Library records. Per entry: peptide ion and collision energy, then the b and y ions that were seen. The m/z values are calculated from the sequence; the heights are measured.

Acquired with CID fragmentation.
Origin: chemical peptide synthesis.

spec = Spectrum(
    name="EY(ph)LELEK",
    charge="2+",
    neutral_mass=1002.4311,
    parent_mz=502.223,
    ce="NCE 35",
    peaks=[(147.113, 6, "y1"), (276.155, 37, "y2"), (373.080, 9, "b2"), (389.239, 100, "y3"), (437.702, 2, "y6 2+"), (486.164, 5, "b3"), (518.282, 24, "y4"), (615.206, 3, "b4"), (631.366, 19, "y5"), (728.290, 3, "b5"), (857.333, 3, "b6"), (874.396, 2, "y6")]
)

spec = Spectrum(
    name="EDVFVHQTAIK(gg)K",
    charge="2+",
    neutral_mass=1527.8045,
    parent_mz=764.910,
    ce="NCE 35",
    peaks=[(245.077, 4, "b2"), (344.145, 11, "b3"), (389.251, 31, "y2"), (428.203, 1, "b7 2+"), (470.272, 20, "y7 2+"), (491.214, 12, "b4"), (502.335, 13, "y3"), (519.806, 12, "y8 2+"), (573.372, 15, "y4"), (590.282, 9, "b5"), (593.341, 34, "y9 2+"), (642.875, 100, "y10 2+"), (674.420, 31, "y5"), (691.857, 11, "b11 2+"), (700.388, 20, "y11 2+"), (727.341, 23, "b6"), (802.478, 30, "y6"), (855.400, 14, "b7"), (939.537, 100, "y7"), (956.447, 9, "b8"), (1027.484, 13, "b9"), (1038.605, 24, "y8"), (1140.568, 35, "b10"), (1185.674, 8, "y9"), (1382.706, 11, "b11")]
)

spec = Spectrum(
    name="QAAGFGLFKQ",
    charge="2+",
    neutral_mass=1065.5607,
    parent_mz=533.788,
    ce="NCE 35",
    peaks=[(200.103, 9, "b2"), (271.140, 6, "b3"), (275.171, 39, "y2"), (328.162, 2, "b4"), (370.211, 4, "y6 2+"), (398.721, 9, "y7 2+"), (422.240, 65, "y3"), (434.240, 22, "y8 2+"), (460.753, 11, "b9 2+"), (469.758, 4, "y9 2+"), (475.230, 11, "b5"), (592.345, 100, "y5"), (645.336, 10, "b7"), (739.414, 15, "y6"), (792.404, 17, "b8"), (796.435, 29, "y7"), (867.472, 36, "y8"), (920.499, 51, "b9"), (938.509, 3, "y9")]
)

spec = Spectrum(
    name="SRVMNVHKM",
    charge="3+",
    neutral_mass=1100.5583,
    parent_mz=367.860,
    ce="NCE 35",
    peaks=[(150.058, 9, "y1"), (208.110, 12, "y3 2+"), (237.628, 6, "b4 2+"), (244.140, 9, "b2"), (257.644, 22, "y4 2+"), (278.153, 22, "y2"), (294.650, 16, "b5 2+"), (314.665, 16, "y5 2+"), (343.209, 38, "b3"), (344.184, 16, "b6 2+"), (412.713, 22, "b7 2+"), (415.212, 100, "y3"), (429.720, 6, "y7 2+"), (474.249, 28, "b4"), (476.761, 66, "b8 2+"), (514.281, 22, "y4"), (588.292, 69, "b5"), (628.324, 12, "y5"), (687.361, 12, "b6"), (824.420, 3, "b7")]
)

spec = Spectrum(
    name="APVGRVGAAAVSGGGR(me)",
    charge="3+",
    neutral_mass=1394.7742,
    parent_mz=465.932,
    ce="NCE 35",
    peaks=[(169.097, 5, "b2"), (189.135, 2, "y1"), (224.119, 3, "y5 2+"), (246.156, 1, "y2"), (268.166, 3, "b3"), (273.653, 7, "y6 2+"), (303.178, 10, "y3"), (309.172, 1, "y7 2+"), (319.193, 3, "b7 2+"), (325.187, 1, "b4"), (344.690, 2, "y8 2+"), (354.711, 8, "b8 2+"), (360.199, 59, "y4"), (380.209, 2, "y9 2+"), (390.230, 27, "b9 2+"), (408.720, 2, "y10 2+"), (425.748, 70, "b10 2+"), (447.231, 100, "y5"), (458.254, 1, "y11 2+"), (475.283, 31, "b11 2+"), (481.288, 3, "b5"), (518.799, 47, "b12 2+"), (546.299, 23, "y6"), (547.309, 13, "b13 2+"), (564.815, 13, "y13 2+"), (575.820, 2, "b14 2+"), (580.357, 3, "b6"), (614.349, 33, "y14 2+"), (617.337, 7, "y7"), (637.378, 3, "b7"), (662.876, 2, "y15 2+"), (688.374, 1, "y8"), (708.415, 4, "b8"), (759.411, 1, "y9"), (779.452, 8, "b9"), (850.489, 13, "b10"), (949.558, 2, "b11")]
)